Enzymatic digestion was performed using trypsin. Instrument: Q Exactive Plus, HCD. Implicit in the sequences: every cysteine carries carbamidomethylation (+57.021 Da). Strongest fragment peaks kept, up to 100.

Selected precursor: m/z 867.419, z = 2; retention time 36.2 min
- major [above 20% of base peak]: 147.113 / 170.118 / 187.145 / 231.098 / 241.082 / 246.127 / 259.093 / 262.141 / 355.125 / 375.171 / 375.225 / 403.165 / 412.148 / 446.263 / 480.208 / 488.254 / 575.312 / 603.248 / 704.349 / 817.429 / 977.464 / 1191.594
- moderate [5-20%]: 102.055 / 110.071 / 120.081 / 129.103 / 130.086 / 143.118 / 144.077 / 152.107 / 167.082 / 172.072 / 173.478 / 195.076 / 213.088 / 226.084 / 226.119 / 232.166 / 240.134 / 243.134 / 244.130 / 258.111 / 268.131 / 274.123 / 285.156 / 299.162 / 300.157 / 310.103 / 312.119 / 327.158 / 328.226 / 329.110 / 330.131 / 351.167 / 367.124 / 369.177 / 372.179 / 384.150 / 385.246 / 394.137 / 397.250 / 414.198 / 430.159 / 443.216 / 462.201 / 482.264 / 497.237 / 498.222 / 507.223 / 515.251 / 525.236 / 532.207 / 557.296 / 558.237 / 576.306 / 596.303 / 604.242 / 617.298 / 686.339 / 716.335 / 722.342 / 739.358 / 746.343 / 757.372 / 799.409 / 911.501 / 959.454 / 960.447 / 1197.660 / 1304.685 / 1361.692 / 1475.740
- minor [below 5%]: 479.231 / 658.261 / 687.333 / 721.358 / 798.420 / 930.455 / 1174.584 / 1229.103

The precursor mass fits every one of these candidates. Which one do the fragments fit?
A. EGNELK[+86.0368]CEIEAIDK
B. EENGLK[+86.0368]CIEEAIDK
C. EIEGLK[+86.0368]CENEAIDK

B, peptide EENGLK[+86.0368]CIEEAIDK. For the b and y ions, the match counts are 12 for A, 16 for B and 8 for C.

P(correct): 90%
Assignments: {"412.148": "b4-H2O", "977.464": "y8", "262.141": "y2", "1191.594": "y9", "355.125": "b3-H2O", "704.349": "y6", "446.263": "y4", "817.429": "y7", "241.082": "b2-H2O", "147.113": "y1", "575.312": "y5", "259.093": "b2", "375.225": "y3", "231.098": "a2", "488.254": "internal LK[+86.0368]C", "375.171": "internal K[+86.0368]C", "403.165": "internal CIE", "246.127": "internal CI-CO", "172.072": "internal NG", "102.055": "a1", "532.207": "internal CIEE", "330.131": "internal EEA", "129.103": "y1-H2O", "525.236": "b5-H2O", "443.216": "internal IEEA", "1361.692": "y11", "274.123": "internal CI", "617.298": "internal K[+86.0368]CIE", "430.159": "b4", "960.447": "y8-NH3", "130.086": "y1-NH3", "285.156": "internal NGL", "686.339": "y6-H2O", "959.454": "y8-H2O", "244.130": "y2-H2O", "557.296": "y5-H2O", "300.157": "internal AID", "372.179": "internal IEE", "596.303": "y9++", "385.246": "internal GLK[+86.0368]", "243.134": "internal IE", "144.077": "internal NG-CO", "1475.740": "y12", "739.358": "b6-H2O", "312.119": "internal EEA-H2O", "328.226": "internal LK[+86.0368]", "1304.685": "y10", "757.372": "b6", "414.198": "internal ENGL"}